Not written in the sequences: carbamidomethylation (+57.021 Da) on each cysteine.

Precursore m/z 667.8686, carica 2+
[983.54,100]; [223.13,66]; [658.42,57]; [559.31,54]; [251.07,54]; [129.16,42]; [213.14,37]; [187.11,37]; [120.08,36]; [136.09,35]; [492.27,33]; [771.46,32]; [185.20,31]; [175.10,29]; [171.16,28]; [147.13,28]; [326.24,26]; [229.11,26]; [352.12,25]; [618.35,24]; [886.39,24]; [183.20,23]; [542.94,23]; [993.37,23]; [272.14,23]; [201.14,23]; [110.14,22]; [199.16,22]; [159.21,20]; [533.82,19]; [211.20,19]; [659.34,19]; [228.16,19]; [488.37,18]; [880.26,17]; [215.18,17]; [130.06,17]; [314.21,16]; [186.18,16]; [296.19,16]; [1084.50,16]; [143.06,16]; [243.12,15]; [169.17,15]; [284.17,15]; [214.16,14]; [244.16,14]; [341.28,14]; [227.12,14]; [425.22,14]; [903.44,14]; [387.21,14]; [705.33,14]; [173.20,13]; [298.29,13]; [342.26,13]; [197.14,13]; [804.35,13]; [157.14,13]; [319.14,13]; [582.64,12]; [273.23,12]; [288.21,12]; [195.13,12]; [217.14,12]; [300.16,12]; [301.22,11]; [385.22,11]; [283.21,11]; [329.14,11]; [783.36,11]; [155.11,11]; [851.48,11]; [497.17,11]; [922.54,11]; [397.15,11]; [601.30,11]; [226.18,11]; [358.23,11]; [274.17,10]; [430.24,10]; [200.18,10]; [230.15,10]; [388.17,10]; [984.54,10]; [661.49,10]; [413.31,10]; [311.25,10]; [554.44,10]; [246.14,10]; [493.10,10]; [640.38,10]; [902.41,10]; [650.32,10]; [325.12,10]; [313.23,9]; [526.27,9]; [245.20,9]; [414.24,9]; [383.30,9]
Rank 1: SYTPDLVATVIR, 0.99
PTMs: none; Elemental formula: C60H99N15O19; Calculated mass: 1333.7242 Da; Mass error: -1.1 ppm; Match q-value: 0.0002; Protein: Receptor-recognising protein Gp38 domain-containing protein (SPN3US_0155, G5DEP8); Position in protein: 2-13; Species: Salmonella phage; Order not shown by the fragments: S1-Y2, P4-D5
Assigned peaks: 136.09 imm. Y, 175.10 y1, 223.13 a2, 251.07 b2, 288.21 y2, 352.12 b3, 387.21 y3, 488.37 y4, 492.27 y9 2+, 542.94 y10 2+, 559.31 y5, 640.38 y6-H2O, 658.42 y6, 659.34 y6 isotope, 771.46 y7, 983.54 y9, 984.54 y9 isotope, 1084.50 y10

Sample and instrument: Sample from Salmonella phage SPN3US. Sample conditions: material: cells; medium: M9CA medium with glucose. Proteins were digested with trypsin. Recorded on Orbitrap Fusion Lumos. Fragment tolerance: 0.5 m/z.